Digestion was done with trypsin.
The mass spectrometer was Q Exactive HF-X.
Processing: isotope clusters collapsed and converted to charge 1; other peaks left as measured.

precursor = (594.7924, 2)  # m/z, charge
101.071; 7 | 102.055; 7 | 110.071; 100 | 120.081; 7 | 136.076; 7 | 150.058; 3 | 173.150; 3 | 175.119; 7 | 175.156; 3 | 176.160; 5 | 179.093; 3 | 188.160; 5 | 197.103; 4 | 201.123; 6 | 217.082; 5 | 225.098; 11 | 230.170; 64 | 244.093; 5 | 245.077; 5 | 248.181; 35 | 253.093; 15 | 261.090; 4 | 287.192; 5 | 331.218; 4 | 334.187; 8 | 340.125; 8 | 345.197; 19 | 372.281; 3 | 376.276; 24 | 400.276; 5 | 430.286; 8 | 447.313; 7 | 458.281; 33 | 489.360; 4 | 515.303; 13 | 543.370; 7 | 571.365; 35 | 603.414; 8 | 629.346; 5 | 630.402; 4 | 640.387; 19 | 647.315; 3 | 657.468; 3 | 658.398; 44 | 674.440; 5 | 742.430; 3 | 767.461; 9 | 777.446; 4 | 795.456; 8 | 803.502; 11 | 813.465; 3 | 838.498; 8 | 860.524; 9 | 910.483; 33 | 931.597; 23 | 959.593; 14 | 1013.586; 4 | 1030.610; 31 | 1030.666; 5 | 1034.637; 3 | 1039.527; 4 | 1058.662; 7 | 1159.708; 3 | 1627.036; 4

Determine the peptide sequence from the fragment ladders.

Precursor m/z 594.7924 at 2+ works out to 1187.570 Da neutral mass.

Series: b; read from: N-terminus; start: a proton (1.007):
b1 345.197: +344.190 = D with the terminal +229.16
b2 458.281: +113.084 = L/I
b3 571.365: +113.084 = L/I
b4 658.398: +87.033 = S
b5 795.456: +137.058 = H
b6 910.483: +115.027 = D
b7 1039.527: +129.044 = E
Last b ion to MH+ minus water: 131.04 = M

Answer: the peptide is [+229.1629]-DLISHDEM, with calculated mass 1187.570 Da. These steps cannot tell L from I.

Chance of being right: 99%
Fragment annotation: 150.058 -> y1 | 345.197 -> b1 | 458.281 -> b2 | 571.365 -> b3 | 658.398 -> b4 | 795.456 -> b5 | 910.483 -> b6 | 1039.527 -> b7 | 261.090 -> y2-H2O | 640.387 -> b4-H2O | 777.446 -> b5-H2O | 430.286 -> a2 | 543.370 -> a3 | 630.402 -> a4 | 767.461 -> a5 | 197.103 -> int(SH-CO) | 201.123 -> int(IS) | 217.082 -> int(DE-CO) | 225.098 -> int(SH) | 245.077 -> int(DE) | 253.093 -> int(HD) | 340.125 -> int(SHD) | 102.055 -> immonium E | 110.071 -> immonium H | 230.170 -> cleaved tag